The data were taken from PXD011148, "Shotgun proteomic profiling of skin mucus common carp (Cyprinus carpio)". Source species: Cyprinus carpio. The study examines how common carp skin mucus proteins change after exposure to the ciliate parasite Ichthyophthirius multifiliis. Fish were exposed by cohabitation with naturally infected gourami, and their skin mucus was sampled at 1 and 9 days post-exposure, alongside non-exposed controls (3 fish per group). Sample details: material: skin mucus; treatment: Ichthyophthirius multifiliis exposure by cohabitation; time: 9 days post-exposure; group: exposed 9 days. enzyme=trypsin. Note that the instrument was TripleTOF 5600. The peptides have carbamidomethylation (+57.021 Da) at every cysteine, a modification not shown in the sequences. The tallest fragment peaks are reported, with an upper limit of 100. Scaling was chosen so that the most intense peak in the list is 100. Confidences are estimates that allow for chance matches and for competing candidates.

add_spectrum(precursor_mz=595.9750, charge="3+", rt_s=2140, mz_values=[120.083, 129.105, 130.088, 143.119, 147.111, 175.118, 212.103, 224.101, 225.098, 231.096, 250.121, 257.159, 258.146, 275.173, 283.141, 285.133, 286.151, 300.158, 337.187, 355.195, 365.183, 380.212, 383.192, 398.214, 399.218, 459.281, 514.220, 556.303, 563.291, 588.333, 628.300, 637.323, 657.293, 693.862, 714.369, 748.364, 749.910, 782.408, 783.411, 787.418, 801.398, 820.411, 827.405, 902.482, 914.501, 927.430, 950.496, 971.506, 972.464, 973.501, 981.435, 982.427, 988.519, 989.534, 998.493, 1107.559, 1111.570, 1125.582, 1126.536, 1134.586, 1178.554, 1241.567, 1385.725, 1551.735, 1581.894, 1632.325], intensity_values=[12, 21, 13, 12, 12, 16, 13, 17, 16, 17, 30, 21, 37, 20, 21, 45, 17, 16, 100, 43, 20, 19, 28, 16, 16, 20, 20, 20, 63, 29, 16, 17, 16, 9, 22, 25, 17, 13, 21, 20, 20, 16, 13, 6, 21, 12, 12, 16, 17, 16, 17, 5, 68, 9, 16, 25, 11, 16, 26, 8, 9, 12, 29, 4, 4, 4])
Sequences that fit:
1. EGTILFHSNAQEALQK	99%
Modifications: none | Formula: C78H124N22O26 | Bonds covered: 8 of 15
Annotation:
147.11	y1
275.17	y2
588.33	y5
787.42	y7
988.52	y9
1125.58	y10
563.29	y10^2
1385.73	y12
749.91	y13^2
820.41	b15^2
129.11	y1-H2O
130.09	y1-NH3
258.15	y2-NH3
1107.56	y10-H2O
628.30	y11-NH3^2
383.19	b4-H2O
120.08	imm(F)